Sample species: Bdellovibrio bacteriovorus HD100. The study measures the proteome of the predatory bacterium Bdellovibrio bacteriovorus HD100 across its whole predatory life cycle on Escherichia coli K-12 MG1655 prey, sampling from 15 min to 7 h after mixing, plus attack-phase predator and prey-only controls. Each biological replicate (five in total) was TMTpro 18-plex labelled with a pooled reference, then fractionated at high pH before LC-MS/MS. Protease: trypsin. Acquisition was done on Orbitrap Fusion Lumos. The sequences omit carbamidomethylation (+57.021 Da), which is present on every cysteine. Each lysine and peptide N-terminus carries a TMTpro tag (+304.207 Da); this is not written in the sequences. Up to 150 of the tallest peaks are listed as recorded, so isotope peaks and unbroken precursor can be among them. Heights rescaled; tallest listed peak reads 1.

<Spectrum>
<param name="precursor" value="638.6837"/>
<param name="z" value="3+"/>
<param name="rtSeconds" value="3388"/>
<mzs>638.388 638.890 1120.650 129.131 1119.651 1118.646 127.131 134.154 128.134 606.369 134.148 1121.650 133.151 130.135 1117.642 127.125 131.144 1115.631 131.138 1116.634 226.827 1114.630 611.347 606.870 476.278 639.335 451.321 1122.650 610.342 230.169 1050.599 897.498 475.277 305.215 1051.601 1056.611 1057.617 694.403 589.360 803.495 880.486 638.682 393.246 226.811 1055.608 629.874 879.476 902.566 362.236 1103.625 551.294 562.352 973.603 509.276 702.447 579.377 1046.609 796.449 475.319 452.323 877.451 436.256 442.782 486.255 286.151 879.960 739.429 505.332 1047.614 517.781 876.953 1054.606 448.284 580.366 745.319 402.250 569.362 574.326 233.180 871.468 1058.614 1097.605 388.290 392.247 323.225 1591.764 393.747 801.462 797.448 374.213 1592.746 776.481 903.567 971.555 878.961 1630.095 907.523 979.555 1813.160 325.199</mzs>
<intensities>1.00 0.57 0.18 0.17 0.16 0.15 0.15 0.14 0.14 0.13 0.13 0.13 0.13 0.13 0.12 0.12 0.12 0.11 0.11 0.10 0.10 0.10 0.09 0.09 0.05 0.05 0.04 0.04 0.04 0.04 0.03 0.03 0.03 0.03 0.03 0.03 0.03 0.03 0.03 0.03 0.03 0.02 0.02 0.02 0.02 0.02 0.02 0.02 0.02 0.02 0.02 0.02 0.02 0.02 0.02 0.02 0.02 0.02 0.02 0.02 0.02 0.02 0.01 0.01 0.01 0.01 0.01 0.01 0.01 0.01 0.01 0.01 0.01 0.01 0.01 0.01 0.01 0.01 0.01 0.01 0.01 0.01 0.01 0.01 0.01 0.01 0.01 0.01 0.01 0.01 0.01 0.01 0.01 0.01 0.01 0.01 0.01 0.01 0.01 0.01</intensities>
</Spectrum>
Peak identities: y1 +K (451.321) | y2 +Q (579.377) | y3 +D (694.403) | y4 +W (880.486) | y5^2 +H (509.276) | b1 +S (392.247) | b2 +I (505.332) | b4 +YA (739.429) | b5 +G (796.449) | b6 +T (897.498) | b7^2 +H (517.781) | y2-17 (562.352) | b6-18 (879.476) | prec^3 (638.682) | whole tag (305.215) | reporter (127.125) | reporter (127.131) | reporter (128.134) | reporter (129.131) | reporter (130.135) | reporter (131.138) | reporter (131.144) | reporter (133.151) | reporter (134.148) | reporter (134.154) | y1 13C (452.323) | b5 13C (797.448)
Assignment: SIYAGTHWDQK
Confidence in the match: 0.90
Modified residues: only the fixed ones | Formula: C75[13C]14H134N18[15N]4O24 | Calculated mass: 1913.0292 Da | Precursor error: +0.0 ppm | Bonds covered: 9 of 10 | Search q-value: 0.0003 | Protein match: Predicted Zn-dependent protease (Bd0699, Q6MPY9) | Precursor neutral mass: 1913.029 Da